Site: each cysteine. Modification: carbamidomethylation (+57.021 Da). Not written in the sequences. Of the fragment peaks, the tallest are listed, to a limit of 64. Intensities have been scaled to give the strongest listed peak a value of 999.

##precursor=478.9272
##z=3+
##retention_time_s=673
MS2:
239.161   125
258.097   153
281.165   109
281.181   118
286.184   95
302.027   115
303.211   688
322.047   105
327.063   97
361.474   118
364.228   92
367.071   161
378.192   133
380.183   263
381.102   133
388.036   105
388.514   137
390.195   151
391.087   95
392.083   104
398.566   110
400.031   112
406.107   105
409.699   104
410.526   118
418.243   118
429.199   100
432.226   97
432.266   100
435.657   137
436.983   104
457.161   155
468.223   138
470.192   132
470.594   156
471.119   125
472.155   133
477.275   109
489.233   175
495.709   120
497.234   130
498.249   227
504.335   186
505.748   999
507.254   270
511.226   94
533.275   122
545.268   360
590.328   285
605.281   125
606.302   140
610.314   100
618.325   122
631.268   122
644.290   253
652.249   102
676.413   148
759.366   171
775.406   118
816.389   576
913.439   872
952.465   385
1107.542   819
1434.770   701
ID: AKKPPPGPEDDKR
Match probability: 99%
Alternatives: none close
Precursor mass error: -2.0 ppm
Explained intensity: 51%
Bonds covered: 9 of 12
From protein: MuttS related protein (CCNA_03855, A0A0H3CCN6)
Order not shown by the fragments: A1-K2, P8-E9, K12-R13
Peak assignments: y2-NH3 286.18, y2 303.21, y6++ 380.18, y3 418.24, y9-NH3++ 497.23, b5-H2O 504.34, y9++ 505.75, y4 533.28, y10-H2O++ 545.27, y11++ 618.33, y5-H2O 644.29, b7 676.41, y6 759.37, y7 816.39, y8 913.44, y10 1107.54, precursor 1434.77

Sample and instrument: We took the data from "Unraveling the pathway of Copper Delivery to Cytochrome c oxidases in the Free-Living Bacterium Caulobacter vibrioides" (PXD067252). Organism(s): Caulobacter vibrioides NA1000. The sample: strain: NA1000; material: whole cells. Cleaved with trypsin. The peptides were measured on timsTOF Pro.